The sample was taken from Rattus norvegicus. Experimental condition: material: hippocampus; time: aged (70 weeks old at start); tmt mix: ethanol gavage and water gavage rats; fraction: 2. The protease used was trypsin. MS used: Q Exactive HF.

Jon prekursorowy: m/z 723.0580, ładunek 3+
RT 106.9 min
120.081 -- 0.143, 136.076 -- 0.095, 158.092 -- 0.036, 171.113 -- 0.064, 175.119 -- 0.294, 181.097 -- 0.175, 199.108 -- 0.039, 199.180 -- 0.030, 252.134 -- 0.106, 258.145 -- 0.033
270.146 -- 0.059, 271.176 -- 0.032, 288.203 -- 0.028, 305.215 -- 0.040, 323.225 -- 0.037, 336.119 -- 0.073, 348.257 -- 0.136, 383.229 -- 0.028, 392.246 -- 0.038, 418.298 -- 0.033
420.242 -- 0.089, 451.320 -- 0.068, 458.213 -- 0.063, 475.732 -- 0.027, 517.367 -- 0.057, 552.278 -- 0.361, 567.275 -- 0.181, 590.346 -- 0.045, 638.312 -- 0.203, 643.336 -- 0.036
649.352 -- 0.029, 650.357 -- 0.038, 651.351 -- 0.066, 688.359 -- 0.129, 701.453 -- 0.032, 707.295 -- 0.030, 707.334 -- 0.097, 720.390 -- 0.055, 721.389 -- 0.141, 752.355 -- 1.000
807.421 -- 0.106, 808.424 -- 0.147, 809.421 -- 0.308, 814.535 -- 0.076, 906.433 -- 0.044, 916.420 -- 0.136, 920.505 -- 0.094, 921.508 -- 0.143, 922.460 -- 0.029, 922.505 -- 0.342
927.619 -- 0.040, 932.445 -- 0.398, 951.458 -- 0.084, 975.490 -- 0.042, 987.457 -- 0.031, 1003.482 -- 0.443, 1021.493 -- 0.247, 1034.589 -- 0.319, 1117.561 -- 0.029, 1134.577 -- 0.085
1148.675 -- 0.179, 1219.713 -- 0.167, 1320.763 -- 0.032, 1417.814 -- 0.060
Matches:
1. (+304.21)-DM(+15.99)ANPTALLLSAVMMLR (99%)
Mods: a TMTpro tag on the N-terminus and oxidation on M2
Theoretical neutral mass: 2166.1535 Da
Mass error: -0.6 ppm
Matched intensity: 52%
Bond coverage: 12 of 16
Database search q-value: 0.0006
Precursor neutral mass: 2166.152 Da
Residues the ladder does not order: P5-A7, V13-M15
Peak labels:
120.081 -- 0.143 <unknown>, 136.076 -- 0.095 <unknown>, 158.092 -- 0.036 <y1-17>, 171.113 -- 0.064 <int AV>, 175.119 -- 0.294 <y1>, 181.097 -- 0.175 <int PT-18>, 199.108 -- 0.039 <int PT>, 199.180 -- 0.030 <unknown>, 252.134 -- 0.106 <int PTA-18>, 258.145 -- 0.033 <int SAV>
270.146 -- 0.059 <int PTA>, 271.176 -- 0.032 <y2-17>, 288.203 -- 0.028 <y2>, 305.215 -- 0.040 <cleaved tag>, 323.225 -- 0.037 <unknown>, 336.119 -- 0.073 <unknown>, 348.257 -- 0.136 <unknown>, 383.229 -- 0.028 <int PTAL>, 392.246 -- 0.038 <a1>, 418.298 -- 0.033 <unknown>
420.242 -- 0.089 <b1>, 451.320 -- 0.068 <unknown>, 458.213 -- 0.063 <unknown>, 475.732 -- 0.027 <unknown>, 517.367 -- 0.057 <unknown>, 552.278 -- 0.361 <unknown>, 567.275 -- 0.181 <b2>, 590.346 -- 0.045 <unknown>, 638.312 -- 0.203 <b3>, 643.336 -- 0.036 <unknown>
649.352 -- 0.029 <y5>, 650.357 -- 0.038 <unknown>, 651.351 -- 0.066 <unknown>, 688.359 -- 0.129 <b4-64>, 701.453 -- 0.032 <unknown>, 707.295 -- 0.030 <unknown>, 707.334 -- 0.097 <unknown>, 720.390 -- 0.055 <y6>, 721.389 -- 0.141 <unknown>, 752.355 -- 1.000 <b4>
807.421 -- 0.106 <y7>, 808.424 -- 0.147 <unknown>, 809.421 -- 0.308 <unknown>, 814.535 -- 0.076 <unknown>, 906.433 -- 0.044 <unknown>, 916.420 -- 0.136 <unknown>, 920.505 -- 0.094 <y8>, 921.508 -- 0.143 <unknown>, 922.460 -- 0.029 <unknown>, 922.505 -- 0.342 <unknown>
927.619 -- 0.040 <unknown>, 932.445 -- 0.398 <b6-18>, 951.458 -- 0.084 <unknown>, 975.490 -- 0.042 <unknown>, 987.457 -- 0.031 <unknown>, 1003.482 -- 0.443 <b7-18>, 1021.493 -- 0.247 <b7>, 1034.589 -- 0.319 <unknown>, 1117.561 -- 0.029 <b8-17>, 1134.577 -- 0.085 <b8>
1148.675 -- 0.179 <unknown>, 1219.713 -- 0.167 <unknown>, 1320.763 -- 0.032 <unknown>, 1417.814 -- 0.060 <unknown>